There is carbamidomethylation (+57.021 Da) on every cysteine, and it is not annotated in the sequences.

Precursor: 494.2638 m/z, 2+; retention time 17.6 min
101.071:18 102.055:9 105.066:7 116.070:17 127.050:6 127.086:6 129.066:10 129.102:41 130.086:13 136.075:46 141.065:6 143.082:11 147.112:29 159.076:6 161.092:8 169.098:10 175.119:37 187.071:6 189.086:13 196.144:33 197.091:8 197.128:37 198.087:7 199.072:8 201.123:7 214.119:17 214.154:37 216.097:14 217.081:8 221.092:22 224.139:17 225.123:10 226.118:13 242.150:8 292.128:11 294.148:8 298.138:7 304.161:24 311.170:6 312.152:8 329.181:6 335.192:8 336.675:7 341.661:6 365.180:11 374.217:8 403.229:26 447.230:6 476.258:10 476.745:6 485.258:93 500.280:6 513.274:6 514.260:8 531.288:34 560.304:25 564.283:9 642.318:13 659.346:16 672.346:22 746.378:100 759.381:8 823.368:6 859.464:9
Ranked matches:
1. QLSQQVER (99%)
PTMs: none
Formula: C40H70N14O15
Explained intensity: 50%
Bond coverage: 7 of 7
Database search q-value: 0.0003
Protein: C2 NT-type domain-containing protein (AXG93_2884s1090, A0A176WNA3)
Location: 788-795
Species: Marchantia polymorpha
Measured neutral mass: 986.513 Da
Residues the ladder does not order: none
Fragment annotation:
a1 101.071
immonium E 102.055
y1 175.119
int. SQ-18 198.087
int. LS 201.123
a2 214.154
int. SQ 216.097
b2-18 224.139
b2-17 225.123
b2 242.150
y2 304.161
b3-18 311.170
b3-17 312.152
b3 329.181
y6-17^2+ 365.180
y3 403.229
prec-18^2+ 485.258
y4-18 513.274
y4-17 514.260
y4 531.288
y5-17 642.318
y5 659.346
y6 746.378
y7 859.464

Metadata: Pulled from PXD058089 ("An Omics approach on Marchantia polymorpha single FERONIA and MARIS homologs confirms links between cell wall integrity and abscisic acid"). This sample is of Marchantia polymorpha origin. Experimental condition: run type: fraction series; material: thallus with rhizoids; pooled conditions: Tak-1, Tak-2, Mpfer-1, Mpmri-1; extract: strong cation exchange fractionation; fraction: SCX fraction 5. The peptides result from digestion with trypsin. The instrument in this experiment was Q Exactive Plus; ions were fragmented by HCD.